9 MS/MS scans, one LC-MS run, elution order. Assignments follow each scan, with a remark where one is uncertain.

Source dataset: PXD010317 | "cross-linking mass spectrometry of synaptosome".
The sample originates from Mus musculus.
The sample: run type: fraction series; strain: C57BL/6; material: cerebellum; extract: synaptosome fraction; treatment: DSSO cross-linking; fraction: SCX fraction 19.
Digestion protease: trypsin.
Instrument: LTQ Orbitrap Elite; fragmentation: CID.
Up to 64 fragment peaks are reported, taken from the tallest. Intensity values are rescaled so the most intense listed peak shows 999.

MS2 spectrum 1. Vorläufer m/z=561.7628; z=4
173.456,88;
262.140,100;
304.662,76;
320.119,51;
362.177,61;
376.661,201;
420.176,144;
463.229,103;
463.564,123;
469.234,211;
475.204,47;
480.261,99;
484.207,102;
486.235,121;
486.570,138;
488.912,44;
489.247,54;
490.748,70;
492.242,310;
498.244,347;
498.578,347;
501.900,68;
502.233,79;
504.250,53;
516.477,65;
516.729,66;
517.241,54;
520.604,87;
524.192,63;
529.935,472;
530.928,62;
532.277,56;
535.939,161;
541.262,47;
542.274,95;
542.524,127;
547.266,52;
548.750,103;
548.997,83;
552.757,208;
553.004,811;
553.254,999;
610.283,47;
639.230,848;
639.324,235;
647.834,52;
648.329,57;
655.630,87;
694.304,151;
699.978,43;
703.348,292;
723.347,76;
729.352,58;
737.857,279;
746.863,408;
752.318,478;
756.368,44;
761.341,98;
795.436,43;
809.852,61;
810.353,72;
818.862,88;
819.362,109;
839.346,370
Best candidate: HLTQQDTRPAEQSLDM(+15.99)DDK
Conf.: 0.99
Next best: n/a
Ions assigned:
173.456,88 <?>;
262.140,100 <y2+>;
304.662,76 <b5++>;
320.119,51 <y5++>;
362.177,61 <b6++>;
376.661,201 <y6++>;
420.176,144 <y7++>;
463.229,103 <b4-NH3+>;
463.564,123 <?>;
469.234,211 <b12+++>;
475.204,47 <y8-H2O++>;
480.261,99 <b4+>;
484.207,102 <y8++>;
486.235,121 <?>;
486.570,138 <?>;
488.912,44 <?>;
489.247,54 <?>;
490.748,70 <b8++>;
492.242,310 <?>;
498.244,347 <b13+++>;
498.578,347 <b13+++ isotope>;
501.900,68 <?>;
502.233,79 <?>;
504.250,53 <?>;
516.477,65 <?>;
516.729,66 <?>;
517.241,54 <?>;
520.604,87 <?>;
524.192,63 <?>;
529.935,472 <?>;
530.928,62 <?>;
532.277,56 <?>;
535.939,161 <b14+++>;
541.262,47 <?>;
542.274,95 <?>;
542.524,127 <?>;
547.266,52 <?>;
548.750,103 <?>;
548.997,83 <?>;
552.757,208 <?>;
553.004,811 <?>;
553.254,999 <?>;
610.283,47 <?>;
639.230,848 <y5+>;
639.324,235 <?>;
647.834,52 <?>;
648.329,57 <?>;
655.630,87 <?>;
694.304,151 <?>;
699.978,43 <b18+++>;
703.348,292 <b12++>;
723.347,76 <b6+>;
729.352,58 <y13-CH4SO++>;
737.857,279 <b13-H2O++>;
746.863,408 <b13++>;
752.318,478 <y6+>;
756.368,44 <?>;
761.341,98 <y13++>;
795.436,43 <?>;
809.852,61 <y14-H2O++>;
810.353,72 <y14-NH3++>;
818.862,88 <y14++>;
819.362,109 <y14++ isotope>;
839.346,370 <y7+>

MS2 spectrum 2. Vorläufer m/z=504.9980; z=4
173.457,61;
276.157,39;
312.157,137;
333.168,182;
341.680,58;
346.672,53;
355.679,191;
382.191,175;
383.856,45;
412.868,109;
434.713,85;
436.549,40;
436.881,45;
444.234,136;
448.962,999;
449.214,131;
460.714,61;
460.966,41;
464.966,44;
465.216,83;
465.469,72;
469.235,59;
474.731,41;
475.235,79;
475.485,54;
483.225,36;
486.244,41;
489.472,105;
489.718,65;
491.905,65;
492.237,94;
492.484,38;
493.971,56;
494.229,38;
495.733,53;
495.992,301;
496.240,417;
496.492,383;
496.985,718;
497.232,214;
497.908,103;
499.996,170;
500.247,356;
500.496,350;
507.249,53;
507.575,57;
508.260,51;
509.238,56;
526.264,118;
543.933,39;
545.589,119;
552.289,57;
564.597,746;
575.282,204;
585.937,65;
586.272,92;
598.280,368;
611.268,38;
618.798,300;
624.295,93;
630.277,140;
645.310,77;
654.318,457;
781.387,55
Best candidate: KGPENPSASFDGTPAREEK
Conf.: 0.90
Next best: n/a
Ions assigned:
173.457,61 <?>;
276.157,39 <y2+>;
312.157,137 <?>;
333.168,182 <?>;
341.680,58 <?>;
346.672,53 <b7-H2O++>;
355.679,191 <b7++>;
382.191,175 <b8-H2O++>;
383.856,45 <y10+++>;
412.868,109 <y11+++>;
434.713,85 <b9++>;
436.549,40 <y12+++>;
436.881,45 <y12+++ isotope>;
444.234,136 <y8++>;
448.962,999 <?>;
449.214,131 <?>;
460.714,61 <?>;
460.966,41 <?>;
464.966,44 <?>;
465.216,83 <?>;
465.469,72 <?>;
469.235,59 <?>;
474.731,41 <?>;
475.235,79 <?>;
475.485,54 <?>;
483.225,36 <?>;
486.244,41 <?>;
489.472,105 <?>;
489.718,65 <?>;
491.905,65 <?>;
492.237,94 <?>;
492.484,38 <?>;
493.971,56 <?>;
494.229,38 <?>;
495.733,53 <?>;
495.992,301 <?>;
496.240,417 <?>;
496.492,383 <?>;
496.985,718 <?>;
497.232,214 <?>;
497.908,103 <y14+++>;
499.996,170 <?>;
500.247,356 <?>;
500.496,350 <precursor-H2O++++>;
507.249,53 <?>;
507.575,57 <?>;
508.260,51 <?>;
509.238,56 <b5-NH3+>;
526.264,118 <b5+>;
543.933,39 <?>;
545.589,119 <?>;
552.289,57 <?>;
564.597,746 <?>;
575.282,204 <y10++>;
585.937,65 <?>;
586.272,92 <?>;
598.280,368 <?>;
611.268,38 <?>;
618.798,300 <y11++>;
624.295,93 <b18+++>;
630.277,140 <?>;
645.310,77 <y12-H2O++>;
654.318,457 <y12++>;
781.387,55 <b8+>

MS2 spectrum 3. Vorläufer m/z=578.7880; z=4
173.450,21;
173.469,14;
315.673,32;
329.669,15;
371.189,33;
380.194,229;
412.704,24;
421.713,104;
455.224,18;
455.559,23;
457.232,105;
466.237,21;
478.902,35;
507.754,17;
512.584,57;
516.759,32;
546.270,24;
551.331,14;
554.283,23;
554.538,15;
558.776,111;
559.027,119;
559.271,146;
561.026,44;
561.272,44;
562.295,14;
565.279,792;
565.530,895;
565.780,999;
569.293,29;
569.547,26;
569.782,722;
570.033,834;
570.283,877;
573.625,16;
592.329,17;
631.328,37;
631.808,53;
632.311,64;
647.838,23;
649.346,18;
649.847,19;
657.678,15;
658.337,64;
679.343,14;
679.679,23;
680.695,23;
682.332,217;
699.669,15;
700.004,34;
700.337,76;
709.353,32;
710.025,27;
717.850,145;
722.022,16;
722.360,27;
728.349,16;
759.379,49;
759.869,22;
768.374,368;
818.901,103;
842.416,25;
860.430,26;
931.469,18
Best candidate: EGSFRVTTATEQAEREEIMK
Conf.: 0.90
Next best: n/a
Ions assigned:
173.450,21 <?>;
173.469,14 <?>;
315.673,32 <?>;
329.669,15 <b6-H2O++>;
371.189,33 <?>;
380.194,229 <b7-H2O++>;
412.704,24 <?>;
421.713,104 <?>;
455.224,18 <y11+++>;
455.559,23 <y11+++ isotope>;
457.232,105 <?>;
466.237,21 <b9-H2O++>;
478.902,35 <y12+++>;
507.754,17 <?>;
512.584,57 <y13+++>;
516.759,32 <b10-H2O++>;
546.270,24 <y14+++>;
551.331,14 <?>;
554.283,23 <?>;
554.538,15 <?>;
558.776,111 <y9-NH3++>;
559.027,119 <?>;
559.271,146 <?>;
561.026,44 <?>;
561.272,44 <?>;
562.295,14 <?>;
565.279,792 <?>;
565.530,895 <?>;
565.780,999 <?>;
569.293,29 <?>;
569.547,26 <?>;
569.782,722 <?>;
570.033,834 <?>;
570.283,877 <?>;
573.625,16 <?>;
592.329,17 <?>;
631.328,37 <y16+++>;
631.808,53 <y10++>;
632.311,64 <y10++ isotope>;
647.838,23 <?>;
649.346,18 <?>;
649.847,19 <?>;
657.678,15 <?>;
658.337,64 <b6-H2O+>;
679.343,14 <?>;
679.679,23 <?>;
680.695,23 <?>;
682.332,217 <y11++>;
699.669,15 <?>;
700.004,34 <?>;
700.337,76 <?>;
709.353,32 <y18+++>;
710.025,27 <?>;
717.850,145 <y12++>;
722.022,16 <?>;
722.360,27 <?>;
728.349,16 <?>;
759.379,49 <b7-H2O+>;
759.869,22 <y13-NH3++>;
768.374,368 <y13++>;
818.901,103 <y14++>;
842.416,25 <?>;
860.430,26 <b8-H2O+>;
931.469,18 <b9-H2O+>

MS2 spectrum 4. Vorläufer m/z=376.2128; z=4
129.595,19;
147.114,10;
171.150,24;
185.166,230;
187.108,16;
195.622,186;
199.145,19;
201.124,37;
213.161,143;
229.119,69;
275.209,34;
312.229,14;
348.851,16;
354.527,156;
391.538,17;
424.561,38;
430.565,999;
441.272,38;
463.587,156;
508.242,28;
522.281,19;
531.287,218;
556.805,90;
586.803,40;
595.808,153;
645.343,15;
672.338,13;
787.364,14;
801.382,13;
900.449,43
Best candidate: LVVEWKLEDDKK
Conf.: 0.99
Next best: n/a
Ions assigned:
129.595,19 <y2-NH3++>;
147.114,10 <y1+>;
171.150,24 <VV-CO internal>;
185.166,230 <a2+>;
187.108,16 <y3-NH3++>;
195.622,186 <y3++>;
199.145,19 <VV internal>;
201.124,37 <VE-CO internal>;
213.161,143 <b2+>;
229.119,69 <VE internal>;
275.209,34 <y2+>;
312.229,14 <b3+>;
348.851,16 <?>;
354.527,156 <y8+++>;
391.538,17 <?>;
424.561,38 <?>;
430.565,999 <y10+++>;
441.272,38 <b4+>;
463.587,156 <y11+++>;
508.242,28 <?>;
522.281,19 <y8-H2O++>;
531.287,218 <y8++>;
556.805,90 <b9++>;
586.803,40 <y9-H2O++>;
595.808,153 <y9++>;
645.343,15 <y10++>;
672.338,13 <?>;
787.364,14 <?>;
801.382,13 <?>;
900.449,43 <?>

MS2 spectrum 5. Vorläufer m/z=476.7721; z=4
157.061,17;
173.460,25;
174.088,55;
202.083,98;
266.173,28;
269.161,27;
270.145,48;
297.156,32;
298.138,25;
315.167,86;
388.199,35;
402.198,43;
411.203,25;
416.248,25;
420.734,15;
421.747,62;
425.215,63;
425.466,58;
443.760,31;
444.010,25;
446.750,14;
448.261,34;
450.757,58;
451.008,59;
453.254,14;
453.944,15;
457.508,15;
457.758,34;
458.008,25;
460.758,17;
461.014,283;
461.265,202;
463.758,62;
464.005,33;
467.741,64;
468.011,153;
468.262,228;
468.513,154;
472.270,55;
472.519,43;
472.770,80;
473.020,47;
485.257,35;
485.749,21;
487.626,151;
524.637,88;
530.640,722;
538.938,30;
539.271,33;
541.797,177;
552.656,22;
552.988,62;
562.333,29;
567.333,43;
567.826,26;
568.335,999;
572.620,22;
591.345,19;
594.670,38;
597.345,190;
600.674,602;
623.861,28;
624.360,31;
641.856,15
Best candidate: NSLETLLYKPVDRVTR
Conf.: 0.99
Next best: n/a
Ions assigned:
157.061,17 <?>;
173.460,25 <?>;
174.088,55 <a2+>;
202.083,98 <b2+>;
266.173,28 <y4++>;
269.161,27 <?>;
270.145,48 <?>;
297.156,32 <b3-H2O+>;
298.138,25 <b3-NH3+>;
315.167,86 <b3+>;
388.199,35 <?>;
402.198,43 <?>;
411.203,25 <?>;
416.248,25 <y10+++>;
420.734,15 <?>;
421.747,62 <y7++>;
425.215,63 <?>;
425.466,58 <?>;
443.760,31 <?>;
444.010,25 <?>;
446.750,14 <?>;
448.261,34 <y15++++>;
450.757,58 <?>;
451.008,59 <?>;
453.254,14 <?>;
453.944,15 <y11+++>;
457.508,15 <?>;
457.758,34 <?>;
458.008,25 <?>;
460.758,17 <?>;
461.014,283 <?>;
461.265,202 <?>;
463.758,62 <?>;
464.005,33 <?>;
467.741,64 <?>;
468.011,153 <?>;
468.262,228 <PVDR internal>;
468.513,154 <?>;
472.270,55 <precursor-H2O++++>;
472.519,43 <precursor-NH3++++>;
472.770,80 <precursor-NH3++++ isotope>;
473.020,47 <precursor-NH3++++ 2nd isotope>;
485.257,35 <?>;
485.749,21 <?>;
487.626,151 <y12+++>;
524.637,88 <?>;
530.640,722 <y13+++>;
538.938,30 <?>;
539.271,33 <?>;
541.797,177 <?>;
552.656,22 <?>;
552.988,62 <?>;
562.333,29 <?>;
567.333,43 <y9++>;
567.826,26 <?>;
568.335,999 <y14+++>;
572.620,22 <?>;
591.345,19 <?>;
594.670,38 <?>;
597.345,190 <y15+++>;
600.674,602 <?>;
623.861,28 <?>;
624.360,31 <?>;
641.856,15 <?>

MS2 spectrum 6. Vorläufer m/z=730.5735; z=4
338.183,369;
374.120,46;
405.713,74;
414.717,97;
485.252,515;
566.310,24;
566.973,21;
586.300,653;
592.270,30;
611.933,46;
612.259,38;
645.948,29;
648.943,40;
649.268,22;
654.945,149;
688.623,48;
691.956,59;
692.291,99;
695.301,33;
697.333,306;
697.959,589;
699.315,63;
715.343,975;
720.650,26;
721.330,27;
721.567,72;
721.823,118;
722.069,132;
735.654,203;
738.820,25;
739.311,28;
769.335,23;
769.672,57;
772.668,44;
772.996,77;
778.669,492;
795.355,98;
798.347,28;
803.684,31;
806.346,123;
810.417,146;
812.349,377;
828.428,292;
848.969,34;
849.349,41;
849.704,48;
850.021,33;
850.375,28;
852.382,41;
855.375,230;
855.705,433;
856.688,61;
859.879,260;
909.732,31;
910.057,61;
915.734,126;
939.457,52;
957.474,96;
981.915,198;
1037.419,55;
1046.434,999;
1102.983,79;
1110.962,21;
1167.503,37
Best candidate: IFREC(+57.02)DHSQTDSLEDEEIETFYR
Conf.: 0.99
Next best: n/a
Ions assigned:
338.183,369 <y2+>;
374.120,46 <EDE internal>;
405.713,74 <y6-H2O++>;
414.717,97 <y6++>;
485.252,515 <y3+>;
566.310,24 <?>;
566.973,21 <?>;
586.300,653 <y4+>;
592.270,30 <y9-H2O++>;
611.933,46 <b15+++>;
612.259,38 <?>;
645.948,29 <?>;
648.943,40 <?>;
649.268,22 <?>;
654.945,149 <b16+++>;
688.623,48 <?>;
691.956,59 <?>;
692.291,99 <?>;
695.301,33 <b11++>;
697.333,306 <y5-H2O+>;
697.959,589 <b17+++>;
699.315,63 <?>;
715.343,975 <y5+>;
720.650,26 <?>;
721.330,27 <?>;
721.567,72 <?>;
721.823,118 <?>;
722.069,132 <?>;
735.654,203 <b18+++>;
738.820,25 <b12++>;
739.311,28 <?>;
769.335,23 <?>;
769.672,57 <?>;
772.668,44 <?>;
772.996,77 <?>;
778.669,492 <b19+++>;
795.355,98 <b13++>;
798.347,28 <?>;
803.684,31 <?>;
806.346,123 <?>;
810.417,146 <y6-H2O+>;
812.349,377 <b20+++>;
828.428,292 <y6+>;
848.969,34 <?>;
849.349,41 <?>;
849.704,48 <?>;
850.021,33 <?>;
850.375,28 <?>;
852.382,41 <?>;
855.375,230 <?>;
855.705,433 <?>;
856.688,61 <?>;
859.879,260 <b14++>;
909.732,31 <?>;
910.057,61 <?>;
915.734,126 <b22+++>;
939.457,52 <y7-H2O+>;
957.474,96 <y7+>;
981.915,198 <b16++>;
1037.419,55 <?>;
1046.434,999 <b17++>;
1102.983,79 <b18++>;
1110.962,21 <?>;
1167.503,37 <b19++>

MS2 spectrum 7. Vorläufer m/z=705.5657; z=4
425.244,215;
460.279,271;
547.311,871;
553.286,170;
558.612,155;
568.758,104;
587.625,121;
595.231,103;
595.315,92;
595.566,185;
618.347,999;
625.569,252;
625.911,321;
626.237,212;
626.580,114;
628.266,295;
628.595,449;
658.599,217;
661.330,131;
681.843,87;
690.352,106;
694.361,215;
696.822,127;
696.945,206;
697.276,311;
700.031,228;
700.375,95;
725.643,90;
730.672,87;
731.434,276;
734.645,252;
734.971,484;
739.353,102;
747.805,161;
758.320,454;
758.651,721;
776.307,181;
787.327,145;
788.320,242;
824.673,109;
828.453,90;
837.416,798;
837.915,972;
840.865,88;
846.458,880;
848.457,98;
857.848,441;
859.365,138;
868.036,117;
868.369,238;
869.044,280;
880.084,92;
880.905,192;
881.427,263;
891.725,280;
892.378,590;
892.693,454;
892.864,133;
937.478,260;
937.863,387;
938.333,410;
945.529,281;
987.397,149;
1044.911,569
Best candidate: NHEMFEGNDKYEGYC(+57.02)VDLASEIAK
Conf.: 0.90
Next best: n/a
Ions assigned:
425.244,215 <?>;
460.279,271 <y4+>;
547.311,871 <y5+>;
553.286,170 <y10++>;
558.612,155 <?>;
568.758,104 <?>;
587.625,121 <?>;
595.231,103 <?>;
595.315,92 <?>;
595.566,185 <?>;
618.347,999 <y6+>;
625.569,252 <?>;
625.911,321 <?>;
626.237,212 <?>;
626.580,114 <?>;
628.266,295 <?>;
628.595,449 <?>;
658.599,217 <b16+++>;
661.330,131 <?>;
681.843,87 <?>;
690.352,106 <?>;
694.361,215 <?>;
696.822,127 <?>;
696.945,206 <b17+++>;
697.276,311 <b17+++ isotope>;
700.031,228 <?>;
700.375,95 <?>;
725.643,90 <?>;
730.672,87 <?>;
731.434,276 <y7+>;
734.645,252 <b18+++>;
734.971,484 <?>;
739.353,102 <?>;
747.805,161 <b12++>;
758.320,454 <b19+++>;
758.651,721 <b19+++ isotope>;
776.307,181 <b13++>;
787.327,145 <b20+++>;
788.320,242 <?>;
824.673,109 <?>;
828.453,90 <y8-H2O+>;
837.416,798 <?>;
837.915,972 <?>;
840.865,88 <?>;
846.458,880 <y8+>;
848.457,98 <?>;
857.848,441 <b14++>;
859.365,138 <?>;
868.036,117 <b22+++>;
868.369,238 <b22+++ isotope>;
869.044,280 <?>;
880.084,92 <?>;
880.905,192 <?>;
881.427,263 <?>;
891.725,280 <b23+++>;
892.378,590 <?>;
892.693,454 <?>;
892.864,133 <?>;
937.478,260 <?>;
937.863,387 <b15++>;
938.333,410 <?>;
945.529,281 <y9+>;
987.397,149 <b16++>;
1044.911,569 <b17++>

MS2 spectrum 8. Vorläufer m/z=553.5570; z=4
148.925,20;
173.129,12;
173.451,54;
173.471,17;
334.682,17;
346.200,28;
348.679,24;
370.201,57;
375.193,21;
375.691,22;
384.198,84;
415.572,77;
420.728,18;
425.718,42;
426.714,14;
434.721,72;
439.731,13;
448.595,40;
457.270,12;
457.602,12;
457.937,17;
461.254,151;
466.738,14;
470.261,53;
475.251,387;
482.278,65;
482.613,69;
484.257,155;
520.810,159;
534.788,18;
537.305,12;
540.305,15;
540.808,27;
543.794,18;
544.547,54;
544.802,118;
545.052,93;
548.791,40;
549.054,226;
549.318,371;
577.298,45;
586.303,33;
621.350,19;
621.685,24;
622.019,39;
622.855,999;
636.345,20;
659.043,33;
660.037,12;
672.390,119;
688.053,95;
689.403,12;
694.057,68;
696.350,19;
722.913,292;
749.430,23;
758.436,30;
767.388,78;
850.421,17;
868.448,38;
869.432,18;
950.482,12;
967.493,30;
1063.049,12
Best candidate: MSLHNLATVFGPTLLRPSEK
Conf.: 0.90
Next best: n/a
Ions assigned:
148.925,20 <?>;
173.129,12 <?>;
173.451,54 <?>;
173.471,17 <?>;
334.682,17 <?>;
346.200,28 <?>;
348.679,24 <b6++>;
370.201,57 <?>;
375.193,21 <b7-H2O++>;
375.691,22 <?>;
384.198,84 <b7++>;
415.572,77 <y11+++>;
420.728,18 <?>;
425.718,42 <b8-H2O++>;
426.714,14 <?>;
434.721,72 <b8++>;
439.731,13 <?>;
448.595,40 <y12+++>;
457.270,12 <?>;
457.602,12 <?>;
457.937,17 <?>;
461.254,151 <?>;
466.738,14 <?>;
470.261,53 <?>;
475.251,387 <b9-H2O++>;
482.278,65 <y13+++>;
482.613,69 <y13+++ isotope>;
484.257,155 <b9++>;
520.810,159 <y9++>;
534.788,18 <?>;
537.305,12 <?>;
540.305,15 <?>;
540.808,27 <y10-NH3++>;
543.794,18 <?>;
544.547,54 <?>;
544.802,118 <?>;
545.052,93 <?>;
548.791,40 <b10-H2O++>;
549.054,226 <precursor-H2O++++>;
549.318,371 <y10++>;
577.298,45 <b11-H2O++>;
586.303,33 <b11++>;
621.350,19 <?>;
621.685,24 <?>;
622.019,39 <?>;
622.855,999 <y11++>;
636.345,20 <?>;
659.043,33 <?>;
660.037,12 <?>;
672.390,119 <y12++>;
688.053,95 <?>;
689.403,12 <?>;
694.057,68 <y19+++>;
696.350,19 <b6+>;
722.913,292 <y13++>;
749.430,23 <y14-H2O++>;
758.436,30 <y14++>;
767.388,78 <b7+>;
850.421,17 <b8-H2O+>;
868.448,38 <?>;
869.432,18 <?>;
950.482,12 <b9-NH3+>;
967.493,30 <?>;
1063.049,12 <?>

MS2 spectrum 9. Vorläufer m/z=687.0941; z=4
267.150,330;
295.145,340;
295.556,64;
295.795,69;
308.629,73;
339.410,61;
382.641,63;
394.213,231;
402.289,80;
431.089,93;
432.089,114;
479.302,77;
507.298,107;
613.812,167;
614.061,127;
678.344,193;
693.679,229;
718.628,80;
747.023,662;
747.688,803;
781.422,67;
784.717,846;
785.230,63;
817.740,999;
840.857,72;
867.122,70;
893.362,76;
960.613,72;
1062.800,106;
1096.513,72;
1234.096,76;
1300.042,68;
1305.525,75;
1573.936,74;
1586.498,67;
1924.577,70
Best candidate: FFVLC(+57.02)GDLVHAMPGTPWRQEQTR
Conf.: 0.60
Next best: something else (prob. 0.40)
Ions assigned:
267.150,330 <a2+>;
295.145,340 <b2+>;
295.556,64 <?>;
295.795,69 <?>;
308.629,73 <?>;
339.410,61 <?>;
382.641,63 <?>;
394.213,231 <b3+>;
402.289,80 <?>;
431.089,93 <?>;
432.089,114 <?>;
479.302,77 <a4+>;
507.298,107 <b4+>;
613.812,167 <?>;
614.061,127 <?>;
678.344,193 <y11++>;
693.679,229 <y18+++>;
718.628,80 <?>;
747.023,662 <y19+++>;
747.688,803 <?>;
781.422,67 <?>;
784.717,846 <y20+++>;
785.230,63 <?>;
817.740,999 <y21+++>;
840.857,72 <?>;
867.122,70 <?>;
893.362,76 <?>;
960.613,72 <?>;
1062.800,106 <?>;
1096.513,72 <?>;
1234.096,76 <?>;
1300.042,68 <?>;
1305.525,75 <?>;
1573.936,74 <?>;
1586.498,67 <?>;
1924.577,70 <?>